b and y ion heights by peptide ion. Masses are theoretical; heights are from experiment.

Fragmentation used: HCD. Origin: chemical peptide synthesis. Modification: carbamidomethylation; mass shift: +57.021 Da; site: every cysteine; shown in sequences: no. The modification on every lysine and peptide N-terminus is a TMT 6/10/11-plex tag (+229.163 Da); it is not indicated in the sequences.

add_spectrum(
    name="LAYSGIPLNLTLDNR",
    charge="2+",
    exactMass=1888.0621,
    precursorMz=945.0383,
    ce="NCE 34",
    mzs=[175.119, 289.162, 343.254, 404.189, 414.291, 517.273, 577.355, 618.321, 664.387, 721.408, 731.405, 834.492, 845.448, 958.532, 1044.629, 1055.584, 1158.672, 1168.668, 1225.690, 1271.756, 1312.722, 1372.804, 1475.785, 1546.822, 1600.915],
    intensities=[11, 100, 43, 5, 43, 3, 22, 4, 13, 33, 3, 53, 3, 1, 4, 38, 4, 3, 9, 3, 12, 2, 10, 12, 5],
    assignment=["y1", "y2", "b1", "y3", "b2", "y4", "b3", "y5", "b4", "b5", "y6", "b6", "y7", "y8", "b8", "y9", "b9", "y10", "y11", "b10", "y12", "b11", "y13", "y14", "b13"]
)

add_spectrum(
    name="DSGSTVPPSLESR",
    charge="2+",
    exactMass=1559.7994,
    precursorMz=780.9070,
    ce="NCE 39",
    mzs=[175.119, 262.151, 345.197, 391.194, 432.229, 489.251, 504.278, 576.283, 591.310, 677.330, 688.362, 776.399, 785.415, 884.484, 985.531, 1057.536, 1072.563, 1129.585, 1216.617, 1299.663, 1386.695],
    intensities=[41, 87, 56, 6, 11, 14, 5, 24, 7, 100, 14, 88, 99, 14, 8, 4, 5, 11, 43, 5, 8],
    assignment=["y1", "y2", "b1", "y3", "b2", "b3", "y4", "b4", "y5", "b5", "y6", "b6", "y7", "y8", "y9", "b9", "y10", "y11", "y12", "b11", "b12"]
)

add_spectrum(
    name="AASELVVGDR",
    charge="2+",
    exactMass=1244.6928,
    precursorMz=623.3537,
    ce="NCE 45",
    mzs=[175.119, 290.146, 301.207, 347.167, 372.244, 446.236, 459.276, 545.304, 588.319, 658.388, 701.403, 787.431, 800.472, 874.463, 899.540, 945.500],
    intensities=[100, 3, 30, 10, 18, 10, 18, 8, 95, 14, 65, 4, 22, 8, 4, 10],
    assignment=["y1", "y2", "b1", "y3", "b2", "y4", "b3", "y5", "b4", "y6", "b5", "y7", "b6", "y8", "b7", "y9"]
)

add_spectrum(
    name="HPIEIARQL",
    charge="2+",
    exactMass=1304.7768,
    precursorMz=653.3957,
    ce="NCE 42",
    mzs=[132.102, 260.160, 353.708, 367.229, 410.250, 416.262, 464.282, 487.299, 523.819, 577.366, 587.848, 600.383, 706.409, 729.425, 819.493, 842.509, 890.530, 939.562],
    intensities=[2, 6, 26, 100, 5, 6, 3, 13, 7, 7, 2, 19, 20, 8, 4, 5, 3, 77],
    assignment=["y1", "y2", "b4^2", "b1", "b5^2", "y3", "b2", "y4", "b7^2", "b3", "b8^2", "y5", "b4", "y6", "b5", "y7", "b6", "y8"]
)

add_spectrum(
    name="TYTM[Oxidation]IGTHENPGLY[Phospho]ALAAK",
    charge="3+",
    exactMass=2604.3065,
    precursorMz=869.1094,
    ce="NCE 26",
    mzs=[376.276, 447.313, 518.350, 575.792, 595.329, 606.833, 631.434, 640.313, 663.855, 697.335, 702.471, 728.376, 742.364, 745.861, 774.372, 796.905, 830.914, 847.429, 945.501, 952.429, 987.947, 1013.518, 1044.489, 1058.585, 1080.008, 1150.576, 1212.659, 1326.702, 1393.662],
    intensities=[21, 34, 37, 13, 3, 71, 20, 39, 8, 100, 20, 3, 6, 7, 14, 9, 22, 9, 18, 16, 23, 7, 22, 7, 14, 4, 41, 8, 15],
    assignment=["y1", "y2", "y3", "b8^2", "b3", "y9^2", "y4", "b9^2", "y10^2", "b10^2", "y5", "y11^2", "b4", "b11^2", "b12^2", "y12^2", "b13^2", "y13^2", "y6", "b14^2", "b15^2", "b7", "b16^2", "y7", "b17^2", "b8", "y9", "y10", "b10"]
)

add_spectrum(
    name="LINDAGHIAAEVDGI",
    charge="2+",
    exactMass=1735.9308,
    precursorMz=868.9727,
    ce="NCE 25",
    mzs=[304.150, 343.254, 403.219, 456.338, 475.766, 532.309, 567.827, 570.381, 603.346, 667.867, 674.336, 685.408, 717.401, 756.445, 774.915, 787.420, 803.425, 813.467, 924.479, 950.526, 981.500, 1052.537, 1063.610, 1134.647, 1205.684],
    intensities=[2, 2, 3, 2, 22, 20, 31, 1, 33, 100, 7, 11, 59, 3, 71, 3, 28, 4, 1, 10, 1, 3, 13, 7, 3],
    assignment=["y3", "b1", "y4", "b2", "b7^2", "b8^2", "b9^2", "b3", "b10^2", "b11^2", "y7", "b4", "b12^2", "b5", "b13^2", "y8", "b14^2", "b6", "y9", "b7", "y10", "y11", "b8", "b9", "b10"]
)

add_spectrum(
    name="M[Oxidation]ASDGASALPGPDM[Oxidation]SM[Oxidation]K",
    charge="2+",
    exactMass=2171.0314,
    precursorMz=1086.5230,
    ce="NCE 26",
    mzs=[377.206, 650.302, 757.379, 778.360, 865.392, 936.429, 1049.513, 1123.532, 1522.744],
    intensities=[8, 46, 15, 8, 8, 23, 100, 85, 8],
    assignment=["b1", "b4", "y4", "b6", "b7", "b8", "b9", "y8", "y13"]
)

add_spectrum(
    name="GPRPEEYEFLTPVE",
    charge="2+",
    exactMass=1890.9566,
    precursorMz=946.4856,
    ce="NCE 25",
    mzs=[247.129, 344.182, 445.229, 540.346, 558.313, 594.298, 667.833, 724.375, 774.898, 823.425, 872.959, 895.484, 1187.589, 1334.658, 1447.742, 1548.790],
    intensities=[4, 79, 18, 1, 2, 4, 11, 26, 100, 5, 37, 2, 3, 2, 6, 17],
    assignment=["y2", "y3", "y4", "b3", "y5", "b8^2", "b9^2", "b10^2", "b11^2", "b12^2", "b13^2", "b6", "b8", "b9", "b10", "b11"]
)

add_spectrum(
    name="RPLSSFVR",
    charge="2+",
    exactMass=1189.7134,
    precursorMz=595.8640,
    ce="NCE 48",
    mzs=[175.119, 274.187, 342.224, 385.740, 386.271, 421.256, 459.274, 508.288, 595.320, 708.404, 770.472, 805.457, 917.541, 1016.609],
    intensities=[100, 7, 3, 10, 19, 3, 6, 4, 13, 5, 6, 35, 5, 9],
    assignment=["y1", "y2", "b4^2", "b5^2", "b1", "y3", "b6^2", "y4", "y5", "y6", "b5", "y7", "b6", "b7"]
)